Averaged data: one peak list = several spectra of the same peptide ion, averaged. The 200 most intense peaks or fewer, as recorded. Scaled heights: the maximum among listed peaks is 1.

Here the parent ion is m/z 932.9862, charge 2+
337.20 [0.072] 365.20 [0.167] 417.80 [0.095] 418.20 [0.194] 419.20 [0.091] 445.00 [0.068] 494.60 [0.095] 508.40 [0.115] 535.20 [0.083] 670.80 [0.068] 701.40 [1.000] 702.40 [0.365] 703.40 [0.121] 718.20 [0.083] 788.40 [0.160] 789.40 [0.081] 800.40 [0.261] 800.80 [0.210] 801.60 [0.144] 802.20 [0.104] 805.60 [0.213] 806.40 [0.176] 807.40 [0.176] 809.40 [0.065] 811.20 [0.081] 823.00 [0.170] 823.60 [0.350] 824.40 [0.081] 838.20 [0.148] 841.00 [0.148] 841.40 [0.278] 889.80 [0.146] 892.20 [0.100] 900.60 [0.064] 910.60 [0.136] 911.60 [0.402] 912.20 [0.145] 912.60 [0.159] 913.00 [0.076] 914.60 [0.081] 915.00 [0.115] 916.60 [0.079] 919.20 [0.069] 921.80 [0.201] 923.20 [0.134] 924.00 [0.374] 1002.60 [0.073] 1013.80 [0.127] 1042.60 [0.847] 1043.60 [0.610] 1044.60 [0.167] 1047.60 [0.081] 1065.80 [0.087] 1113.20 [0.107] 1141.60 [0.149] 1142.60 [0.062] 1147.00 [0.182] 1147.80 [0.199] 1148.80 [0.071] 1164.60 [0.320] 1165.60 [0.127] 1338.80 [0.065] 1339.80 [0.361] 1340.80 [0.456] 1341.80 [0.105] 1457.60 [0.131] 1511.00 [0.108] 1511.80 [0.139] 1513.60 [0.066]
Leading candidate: SPAVGNPTVIEVPADAAEK [99%]
Matched intensity: 50%
Matched peaks: 337.20 (b4-H2O+), 418.20 (y4+), 508.40 (b6-H2O+), 670.80 (y13++), 701.40 (y7+), 702.40 (y7+ 13C), 800.40 (y8+), 805.60 (y16++ or b9-H2O+), 823.60 (b9+), 824.40 (b9+ 13C), 841.00 (y17++), 889.80 (y18++), 924.00 (precursor-H2O++), 1042.60 (y10+), 1043.60 (y10+ 13C), 1047.60 (b11-H2O+), 1065.80 (b11+), 1141.60 (y11+), 1142.60 (y11+ 13C), 1164.60 (b12+), 1165.60 (b12+ 13C), 1339.80 (y13+), 1511.00 (y15+)

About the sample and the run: Sample: Danio rerio. These are CID spectra. Fragment masses are of low resolution, good to about 0.5 m/z.